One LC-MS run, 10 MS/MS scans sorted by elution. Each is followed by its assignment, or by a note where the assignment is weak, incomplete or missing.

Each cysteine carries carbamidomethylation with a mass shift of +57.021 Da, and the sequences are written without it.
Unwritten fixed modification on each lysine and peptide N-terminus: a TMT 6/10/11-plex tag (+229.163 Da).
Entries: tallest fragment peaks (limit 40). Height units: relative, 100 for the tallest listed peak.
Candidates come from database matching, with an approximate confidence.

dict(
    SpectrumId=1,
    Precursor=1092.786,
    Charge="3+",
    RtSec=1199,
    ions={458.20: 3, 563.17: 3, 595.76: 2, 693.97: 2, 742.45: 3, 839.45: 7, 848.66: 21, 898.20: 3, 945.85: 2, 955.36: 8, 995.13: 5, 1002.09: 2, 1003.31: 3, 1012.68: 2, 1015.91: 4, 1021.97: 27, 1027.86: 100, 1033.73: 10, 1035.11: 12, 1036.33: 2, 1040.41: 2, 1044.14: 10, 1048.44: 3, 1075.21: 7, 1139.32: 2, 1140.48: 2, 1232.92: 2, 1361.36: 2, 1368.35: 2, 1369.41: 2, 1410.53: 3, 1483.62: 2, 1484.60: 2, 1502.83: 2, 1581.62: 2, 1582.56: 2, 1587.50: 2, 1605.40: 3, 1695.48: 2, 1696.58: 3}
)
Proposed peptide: RGS(ph)NAS(ph)QYDNVPGGESEHGASAEEGPER - uncertain; or RGSNAS(ph)QY(ph)DNVPGGESEHGASAEEGPER - outside chance; or RGS(ph)NASQY(ph)DNVPGGESEHGASAEEGPER - outside chance
Source protein: USP6 N-terminal-like protein (Usp6nl, Q80XC3)
What each peak is (best match):
- y4, 458.20
- y17^2, 848.66
- y18^2 +V, 898.20
- y20^2 +DN, 1012.68
- b11, 1581.62
- b24^2, 1410.53
- b27^3 +GPE, 1035.11
- y17-H2O^2, 839.45
- b11-H3PO4, 1483.62
- b11-H3PO4^2, 742.45
- b24-H3PO4^2, 1361.36
- b11 13C, 1582.56

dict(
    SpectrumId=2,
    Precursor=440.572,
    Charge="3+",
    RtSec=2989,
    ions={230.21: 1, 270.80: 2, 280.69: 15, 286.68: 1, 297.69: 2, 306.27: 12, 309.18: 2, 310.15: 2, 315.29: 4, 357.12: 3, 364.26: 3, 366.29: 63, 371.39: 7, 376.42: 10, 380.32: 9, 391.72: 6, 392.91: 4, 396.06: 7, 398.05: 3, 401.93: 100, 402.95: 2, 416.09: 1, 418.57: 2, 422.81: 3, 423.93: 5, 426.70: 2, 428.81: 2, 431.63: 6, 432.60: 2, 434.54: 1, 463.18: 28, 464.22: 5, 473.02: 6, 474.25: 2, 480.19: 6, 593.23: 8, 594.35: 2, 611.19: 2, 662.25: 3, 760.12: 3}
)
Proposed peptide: YSLS(ph)PSK - probable
Calculated monoisotopic mass: 1318.6940 Da
Source protein: E3 SUMO-protein ligase RanBP2 (Ranbp2, Q9ERU9)
Order not fixed by the main ion series: Y1-S2
What each peak is:
- y1 +K, 376.42
- y2 +S, 463.18
- y3^2 +P, 280.69
- y4^2 +S(ph), 364.26
- b2 +YS, 480.19
- b3 +L, 593.23
- b4 +S(ph), 760.12
- y4-H3PO4^2, 315.29
- b4-H3PO4, 662.25
- b5-H3PO4^2, 380.32
- b3 13C, 594.35

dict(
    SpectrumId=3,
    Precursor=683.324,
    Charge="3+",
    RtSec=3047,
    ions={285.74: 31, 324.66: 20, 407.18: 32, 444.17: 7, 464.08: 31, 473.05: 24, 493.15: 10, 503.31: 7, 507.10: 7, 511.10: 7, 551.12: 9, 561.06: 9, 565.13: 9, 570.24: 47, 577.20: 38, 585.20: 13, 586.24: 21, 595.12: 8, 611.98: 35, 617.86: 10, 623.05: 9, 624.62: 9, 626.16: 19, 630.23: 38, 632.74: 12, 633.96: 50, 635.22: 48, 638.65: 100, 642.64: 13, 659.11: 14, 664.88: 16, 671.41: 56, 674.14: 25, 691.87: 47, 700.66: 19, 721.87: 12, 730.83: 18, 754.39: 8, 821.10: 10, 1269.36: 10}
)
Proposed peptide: TPENLEEPSAT(ph)PNPSR - uncertain; or T(ph)PENLEEPSATPNPSR - outside chance; or TPENLEEPS(ph)ATPNPSR - outside chance
Source protein: Protein Shroom3 (Shroom3, Q9QXN0)
What each peak is (best match):
- y4, 473.05
- y5 +P, 570.24
- y5^2, 285.74
- y11^2, 632.74
- b4, 671.41
- b11-H2O^2, 730.83

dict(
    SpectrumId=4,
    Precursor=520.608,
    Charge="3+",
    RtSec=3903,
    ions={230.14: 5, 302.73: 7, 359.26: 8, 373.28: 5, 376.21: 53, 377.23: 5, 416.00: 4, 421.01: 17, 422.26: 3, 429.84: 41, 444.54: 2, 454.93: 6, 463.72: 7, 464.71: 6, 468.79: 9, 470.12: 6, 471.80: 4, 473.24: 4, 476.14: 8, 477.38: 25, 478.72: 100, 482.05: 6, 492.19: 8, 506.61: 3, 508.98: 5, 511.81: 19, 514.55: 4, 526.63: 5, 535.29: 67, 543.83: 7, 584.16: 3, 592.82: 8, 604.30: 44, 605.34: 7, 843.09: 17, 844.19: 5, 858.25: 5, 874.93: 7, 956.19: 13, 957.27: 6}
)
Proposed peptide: SS(ph)STGNLLDK - outside chance; or SSS(ph)TGNLLDK - outside chance; or S(ph)SSTGNLLDK - outside chance
Source protein: BAR/IMD domain-containing adapter protein 2 (Baiap2, Q8BKX1)
What each peak is (best match):
- y1 +K, 376.21
- y3 +LD, 604.30
- y3^2, 302.73
- b6, 843.09
- b6^2, 422.26
- b7 +L, 956.19
- b7^2, 478.72
- b8^2 +L, 535.29
- b9^2 +D, 592.82
- b6-H3PO4^2, 373.28
- b7-H3PO4, 858.25
- b7-H3PO4^2, 429.84
- b9-H3PO4^2, 543.83
- y1 13C, 377.23
- y3 13C, 605.34
- b6 13C, 844.19
- b7 13C, 957.27

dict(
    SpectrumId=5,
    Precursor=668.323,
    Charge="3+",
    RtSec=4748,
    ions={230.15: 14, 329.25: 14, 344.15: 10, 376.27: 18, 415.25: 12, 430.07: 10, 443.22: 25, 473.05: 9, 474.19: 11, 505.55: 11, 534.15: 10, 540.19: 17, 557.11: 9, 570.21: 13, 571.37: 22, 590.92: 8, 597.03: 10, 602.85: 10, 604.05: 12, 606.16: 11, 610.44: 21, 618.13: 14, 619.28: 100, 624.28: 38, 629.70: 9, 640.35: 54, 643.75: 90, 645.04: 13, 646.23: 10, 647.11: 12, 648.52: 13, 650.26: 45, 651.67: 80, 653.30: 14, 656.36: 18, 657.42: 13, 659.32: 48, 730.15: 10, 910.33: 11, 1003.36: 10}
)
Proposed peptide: TLET(ph)PAAQM(ox)EGFLNR - uncertain; or T(ph)LETPAAQM(ox)EGFLNR - outside chance
What each peak is (best match):
- y5, 606.16
- b4-H3PO4, 656.36
- b10-H3PO4^2, 650.26

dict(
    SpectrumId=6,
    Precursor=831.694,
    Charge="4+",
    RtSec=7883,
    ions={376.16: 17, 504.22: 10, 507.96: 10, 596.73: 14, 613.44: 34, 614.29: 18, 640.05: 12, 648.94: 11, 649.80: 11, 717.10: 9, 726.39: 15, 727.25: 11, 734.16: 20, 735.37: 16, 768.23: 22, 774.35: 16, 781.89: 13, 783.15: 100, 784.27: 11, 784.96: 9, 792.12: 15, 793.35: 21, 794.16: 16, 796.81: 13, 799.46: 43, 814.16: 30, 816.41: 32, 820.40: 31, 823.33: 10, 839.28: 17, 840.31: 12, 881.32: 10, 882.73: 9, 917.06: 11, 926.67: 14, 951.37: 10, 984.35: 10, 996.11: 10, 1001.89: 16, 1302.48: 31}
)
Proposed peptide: ATPVQLPS(ph)PPCTSSPVVAPNPSVQQVK - favoured; or ATPVQLPSPPCTS(ph)SPVVAPNPSVQQVK - outside chance
What each peak is (best match):
- y1 +K, 376.16
- y7^2, 507.96
- y9^2 +PN, 613.44
- y10^2 +A, 648.94
- y13^2 +PVV, 796.81
- b5, 726.39
- b6 +L, 839.28
- b13^2, 823.33
- b13-H3PO4^2, 774.35
- b13-H2O^2, 814.16

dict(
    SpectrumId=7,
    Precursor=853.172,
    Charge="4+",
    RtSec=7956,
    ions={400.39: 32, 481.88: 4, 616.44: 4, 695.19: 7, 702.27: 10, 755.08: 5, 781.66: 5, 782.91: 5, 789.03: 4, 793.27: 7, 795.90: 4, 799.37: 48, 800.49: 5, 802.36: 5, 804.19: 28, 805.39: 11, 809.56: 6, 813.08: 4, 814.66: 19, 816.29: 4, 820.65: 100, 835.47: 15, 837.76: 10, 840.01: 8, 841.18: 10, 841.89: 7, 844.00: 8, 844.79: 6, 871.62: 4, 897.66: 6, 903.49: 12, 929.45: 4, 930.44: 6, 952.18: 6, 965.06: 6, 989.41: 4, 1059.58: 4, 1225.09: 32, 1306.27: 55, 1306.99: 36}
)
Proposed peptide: LS(ph)PIM(ox)TEQDDLGDGDVHSLVYPPSAAK - favoured; or LSPIM(ox)T(ph)EQDDLGDGDVHSLVYPPSAAK - outside chance
Source protein: Forkhead box protein O1 (Foxo1, Q9R1E0)
What each peak is (best match):
- y5, 702.27
- y6 +P, 799.37
- y6^2, 400.39
- y14^2, 835.47
- y21^3, 814.66
- b21^2, 1306.27
- y6 13C, 800.49

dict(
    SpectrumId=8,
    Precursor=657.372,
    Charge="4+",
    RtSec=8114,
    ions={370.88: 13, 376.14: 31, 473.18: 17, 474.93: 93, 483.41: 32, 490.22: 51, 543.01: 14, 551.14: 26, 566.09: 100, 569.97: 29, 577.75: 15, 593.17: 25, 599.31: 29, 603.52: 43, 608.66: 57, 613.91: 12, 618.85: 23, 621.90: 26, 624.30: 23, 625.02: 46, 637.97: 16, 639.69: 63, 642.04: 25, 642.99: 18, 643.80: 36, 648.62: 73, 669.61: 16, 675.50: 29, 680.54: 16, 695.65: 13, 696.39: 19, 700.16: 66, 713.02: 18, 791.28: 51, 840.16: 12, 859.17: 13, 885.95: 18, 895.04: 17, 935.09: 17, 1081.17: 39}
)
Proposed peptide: FKVDLS(ph)PYPTISHINK - secure
Calculated monoisotopic mass: 2625.4540 Da
Source protein: Maleylacetoacetate isomerase (Gstz1, Q9WVL0)
Order not fixed by the main ion series: F1-D4, L5-S6, P7-Y8, P9-S12
What each peak is:
- y1 +K, 376.14
- y2 +N, 490.22
- y3 +I, 603.52
- y4^2 +H, 370.88
- y8^2, 569.97
- y10^2 +PY, 700.16
- y12^2 +LS(ph), 840.16
- b4^2, 474.93
- b13^3, 675.50
- y2-NH3, 473.18
- b12-H3PO4^2, 895.04
- b12-H2O^2, 935.09
- b6-H3PO4^2 or y13-H3PO4^3, 566.09

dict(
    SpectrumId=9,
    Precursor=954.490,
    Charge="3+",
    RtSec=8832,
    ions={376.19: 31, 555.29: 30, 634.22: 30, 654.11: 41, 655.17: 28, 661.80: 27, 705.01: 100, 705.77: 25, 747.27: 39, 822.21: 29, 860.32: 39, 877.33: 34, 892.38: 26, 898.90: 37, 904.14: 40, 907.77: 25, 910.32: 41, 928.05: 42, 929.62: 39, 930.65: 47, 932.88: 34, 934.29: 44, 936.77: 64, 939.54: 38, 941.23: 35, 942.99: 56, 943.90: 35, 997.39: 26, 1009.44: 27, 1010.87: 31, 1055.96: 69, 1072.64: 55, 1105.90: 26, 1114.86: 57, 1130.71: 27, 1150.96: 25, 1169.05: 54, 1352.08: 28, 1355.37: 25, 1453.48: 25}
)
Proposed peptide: QQS(ph)VPAPSSFDSPVQHLLEEK - favoured; or QQSVPAPS(ph)SFDSPVQHLLEEK - outside chance; or QQSVPAPSS(ph)FDSPVQHLLEEK - outside chance
Source protein: Ankyrin repeat domain-containing protein 11 (Ankrd11, E9Q4F7)
What each peak is (best match):
- y1 +K, 376.19
- y3 +EE, 634.22
- y4 +L, 747.27
- y5 +L, 860.32
- y6 +H, 997.39
- y10^2, 705.01
- y17^2, 1055.96
- b11, 1453.48
- b15^2, 932.88
- b18^2 +HLL, 1114.86
- b3-H3PO4, 555.29
- b4-H3PO4, 654.11
- b6-H3PO4, 822.21
- b17-H3PO4^2, 1009.44
- a6, 892.38
- b18-NH3^2 or b18-H2O^2, 1105.90

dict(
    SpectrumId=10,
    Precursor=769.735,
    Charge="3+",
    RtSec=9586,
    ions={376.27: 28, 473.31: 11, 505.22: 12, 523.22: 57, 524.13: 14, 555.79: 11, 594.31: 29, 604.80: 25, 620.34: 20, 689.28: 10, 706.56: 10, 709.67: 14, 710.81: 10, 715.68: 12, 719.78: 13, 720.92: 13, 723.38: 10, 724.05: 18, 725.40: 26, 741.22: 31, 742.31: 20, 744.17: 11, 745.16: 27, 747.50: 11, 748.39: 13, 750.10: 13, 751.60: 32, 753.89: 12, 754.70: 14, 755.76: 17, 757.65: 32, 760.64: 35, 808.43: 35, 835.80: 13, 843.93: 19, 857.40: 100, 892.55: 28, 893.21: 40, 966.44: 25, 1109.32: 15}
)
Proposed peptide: ATCIS(ph)PGLVETQFAFK - favoured; or AT(ph)CISPGLVETQFAFK - outside chance
Source protein: Dehydrogenase/reductase SDR family member 11 (Dhrs11, Q3U0B3)
What each peak is (best match):
- y1 +K, 376.27
- y2 +F, 523.22
- y3 +A, 594.31
- y4 +F, 741.22
- b8, 1109.32
- b9^2 +V, 604.80
- b11^2 +ET, 719.78
- b13^2 +QF, 857.40
- b14^2 +A, 893.21
- b15^2 +F, 966.44
- y2-H2O, 505.22
- y4-H2O, 723.38
- b5-H3PO4, 744.17
- b10-H3PO4^2, 620.34
- b13-H3PO4^2, 808.43
- b14-H3PO4^2, 843.93
- y2 13C, 524.13

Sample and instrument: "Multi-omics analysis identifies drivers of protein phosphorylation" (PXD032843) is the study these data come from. In terms of species, the sample is from Mus musculus. Urea lysis, reduction/alkylation, Lys-C/trypsin digestion, TMT16plex (heart, kidney) or TMT11plex (liver) labelling with pooled reference channel, Fe-NTA phosphopeptide enrichment; nanoLC on Orbitrap Eclipse/Lumos, SPS-MS3, FAIMS. The sample: strain: Collaborative Cross strains (mixed in multiplex); material: liver; treatment: fasted 6 hours; extract: Fe-NTA phosphopeptide enrichment; multiplexed samples: male and female mice of 58 Collaborative Cross strains plus pooled reference. Protein digestion was performed with trypsin. Fragmentation used: CID. Fragments were measured at unit resolution, so match them within 0.5 m/z.